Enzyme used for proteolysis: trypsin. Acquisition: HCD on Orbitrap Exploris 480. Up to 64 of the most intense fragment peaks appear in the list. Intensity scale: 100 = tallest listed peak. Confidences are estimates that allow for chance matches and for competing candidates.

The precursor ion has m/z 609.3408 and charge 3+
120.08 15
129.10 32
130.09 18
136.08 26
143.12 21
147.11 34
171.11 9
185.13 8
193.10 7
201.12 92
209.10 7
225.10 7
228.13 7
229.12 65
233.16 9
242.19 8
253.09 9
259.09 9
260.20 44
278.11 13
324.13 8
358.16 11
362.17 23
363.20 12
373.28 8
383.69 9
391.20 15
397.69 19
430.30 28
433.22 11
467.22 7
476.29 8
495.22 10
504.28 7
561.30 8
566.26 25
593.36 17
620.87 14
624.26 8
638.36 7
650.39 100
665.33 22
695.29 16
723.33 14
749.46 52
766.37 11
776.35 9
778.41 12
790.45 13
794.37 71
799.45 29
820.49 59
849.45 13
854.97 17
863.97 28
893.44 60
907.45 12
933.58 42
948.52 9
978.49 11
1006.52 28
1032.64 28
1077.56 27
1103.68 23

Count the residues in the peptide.
It has 17 residues.

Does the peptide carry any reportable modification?
None to report.

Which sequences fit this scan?
#1 VEELDHAVLAVGYGILK: very strong, 99%

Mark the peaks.
  147.11 y1
  260.20 y2
  373.28 y3
  430.30 y4
  593.36 y5
  650.39 y6
  749.46 y7
  820.49 y8
  933.58 y9
  1032.64 y10
  1103.68 y11
  620.87 y12++
  799.45 y15++
  863.97 y16++
  229.12 b2
  358.16 b3
  723.33 b6
  362.17 b6++
  794.37 b7
  397.69 b7++
  893.44 b8
  1006.52 b9
  1077.56 b10
  129.10 y1-H2O
  130.09 y1-NH3
  242.19 y2-H2O
  790.45 y15-H2O++
  854.97 y16-H2O++
  201.12 a2
  766.37 a7
  143.12 internal AV-CO
  171.11 internal AV
  185.13 internal LA
  209.10 internal HA
  225.10 internal DH-CO
  228.13 internal AVG
  253.09 internal DH
  259.09 internal EE
  278.11 internal GYG
  324.13 internal DHA
  391.20 internal AVGY
  495.22 internal ELDH
  136.08 imm(Y)

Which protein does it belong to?
Digestive cysteine proteinase 2 (LOC113494464, A0A7E5VJZ2), residues 496 to 512.